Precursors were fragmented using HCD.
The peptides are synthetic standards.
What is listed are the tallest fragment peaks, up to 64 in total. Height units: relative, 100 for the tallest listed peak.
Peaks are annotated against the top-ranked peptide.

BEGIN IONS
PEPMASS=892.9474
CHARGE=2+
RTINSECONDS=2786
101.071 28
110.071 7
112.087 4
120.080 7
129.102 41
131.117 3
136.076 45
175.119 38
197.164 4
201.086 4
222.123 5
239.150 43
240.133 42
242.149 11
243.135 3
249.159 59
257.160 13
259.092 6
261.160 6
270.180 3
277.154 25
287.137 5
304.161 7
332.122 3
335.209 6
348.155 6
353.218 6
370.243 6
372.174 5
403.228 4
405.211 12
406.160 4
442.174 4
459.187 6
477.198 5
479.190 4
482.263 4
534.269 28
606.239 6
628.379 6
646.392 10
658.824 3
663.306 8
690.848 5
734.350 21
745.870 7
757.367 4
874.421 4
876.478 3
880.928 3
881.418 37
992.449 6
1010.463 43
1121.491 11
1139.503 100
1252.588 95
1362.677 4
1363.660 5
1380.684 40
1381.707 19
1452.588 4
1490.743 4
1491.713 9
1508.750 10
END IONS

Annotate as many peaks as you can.
* 1139.503 = y9
* 1252.588 = y10
* 249.159 = a2
* 136.076 = Imm-Y
* 1010.463 = y8
* 1380.684 = y11
* 175.119 = y1
* 881.418 = y7
* 101.071 = Imm-Q
* 534.269 = y4
* 277.154 = b2
* 734.350 = y6
* 257.160 = int QK
* 405.211 = b3
* 242.149 = int LQ
* 1121.491 = y9-H2O
* 1508.750 = y12
* 646.392 = b5
* 1491.713 = y12-NH3
* 745.870 = y12-H2O²⁺
* 304.161 = y2
* 120.080 = Imm-F
* 370.243 = int LQK
* 628.379 = b5-H2O
* 259.092 = int EE
* 992.449 = y8-H2O
* 348.155 = int EFA
* 477.198 = int EEFA
* 690.848 = y11²⁺
* 372.174 = int IEE
* 1363.660 = y11-NH3
* 287.137 = y2-NH3
* 403.228 = y3
* 1490.743 = y12-H2O
* 406.160 = int EEF
* 201.086 = int AE
* 1362.677 = y11-H2O
* 112.087 = Imm-R-NH3
* 243.135 = int IE

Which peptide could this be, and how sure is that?
1) YLQKIEEFAEMVER (prob. 99%)